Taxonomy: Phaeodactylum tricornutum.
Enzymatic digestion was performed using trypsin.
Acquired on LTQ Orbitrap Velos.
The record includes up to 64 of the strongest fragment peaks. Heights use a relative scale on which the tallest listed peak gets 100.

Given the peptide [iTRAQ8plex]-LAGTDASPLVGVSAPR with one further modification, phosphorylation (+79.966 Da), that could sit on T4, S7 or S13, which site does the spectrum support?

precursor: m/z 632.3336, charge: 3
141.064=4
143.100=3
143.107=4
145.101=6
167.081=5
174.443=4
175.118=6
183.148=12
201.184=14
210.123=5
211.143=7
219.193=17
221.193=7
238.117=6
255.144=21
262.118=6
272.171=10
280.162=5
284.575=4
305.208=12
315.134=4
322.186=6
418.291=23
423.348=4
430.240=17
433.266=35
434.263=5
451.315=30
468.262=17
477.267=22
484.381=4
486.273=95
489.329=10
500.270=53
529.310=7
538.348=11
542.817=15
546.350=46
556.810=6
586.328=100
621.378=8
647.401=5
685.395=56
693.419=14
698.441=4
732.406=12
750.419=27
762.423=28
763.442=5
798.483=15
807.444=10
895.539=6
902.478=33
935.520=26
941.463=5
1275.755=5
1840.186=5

Modified at S7: [iTRAQ8plex]-LAGTDAS[Phospho]PLVGVSAPR. The observation of b4 at 647.401 and b5 at 762.423 is consistent with S7 and inconsistent with T4. The signal assigned to y4 at 430.240, y6 at 586.328 and y7 at 685.395 is compatible with S7 and not with S13.

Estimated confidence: 99%
Ion assignments: 586.328 is y6; 685.395 is y7; 546.350 is b3; 902.478 is b7-H3PO4; 762.423 is b5; 418.291 is b1; 255.144 is y2-NH3; 430.240 is y4; 798.483 is y8; 183.148 is int(PL-CO); 272.171 is y2; 489.329 is b2; 211.143 is int(PL); 529.310 is y5; 175.118 is y1; 895.539 is y9; 647.401 is b4